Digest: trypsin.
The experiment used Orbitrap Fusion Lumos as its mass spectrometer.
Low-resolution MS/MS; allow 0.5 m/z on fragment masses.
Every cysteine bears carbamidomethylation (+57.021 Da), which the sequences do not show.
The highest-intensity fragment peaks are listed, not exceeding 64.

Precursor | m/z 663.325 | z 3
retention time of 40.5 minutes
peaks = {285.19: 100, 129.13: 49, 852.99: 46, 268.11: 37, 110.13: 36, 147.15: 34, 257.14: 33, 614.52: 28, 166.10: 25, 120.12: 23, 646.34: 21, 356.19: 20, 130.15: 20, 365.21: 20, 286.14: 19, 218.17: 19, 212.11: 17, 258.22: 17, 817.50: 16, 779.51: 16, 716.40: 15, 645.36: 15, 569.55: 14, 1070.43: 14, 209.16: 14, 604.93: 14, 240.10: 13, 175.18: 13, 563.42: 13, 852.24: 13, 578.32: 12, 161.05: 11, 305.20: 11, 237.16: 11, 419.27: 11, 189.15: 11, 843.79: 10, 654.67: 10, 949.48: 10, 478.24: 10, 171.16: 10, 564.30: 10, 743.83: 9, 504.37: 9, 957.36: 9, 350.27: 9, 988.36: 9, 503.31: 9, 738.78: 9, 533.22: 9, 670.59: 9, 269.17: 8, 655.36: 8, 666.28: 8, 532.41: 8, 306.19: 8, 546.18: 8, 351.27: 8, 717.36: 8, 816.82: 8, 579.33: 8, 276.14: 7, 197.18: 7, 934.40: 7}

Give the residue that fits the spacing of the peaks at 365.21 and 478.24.
The residue matching the gap of 113.03 is leucine or isoleucine (L/I), residue mass 113.08.

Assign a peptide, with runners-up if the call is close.
FHAGTNVGCGRDHTLFAK (99%)

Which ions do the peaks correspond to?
{"285.19": "b2", "129.13": "y1-H2O", "110.13": "immonium H", "147.15": "y1", "257.14": "a2", "120.12": "immonium F", "356.19": "b3", "365.21": "y3", "218.17": "y2", "779.51": "y14-H2O++", "716.40": "y6", "478.24": "y4", "717.36": "y6 isotope", "816.82": "y15++"}

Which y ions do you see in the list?
y1, y2, y3, y4, y6 and y15.

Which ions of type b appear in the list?
b2 and b3.

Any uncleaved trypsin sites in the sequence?
After R11; 1 in total.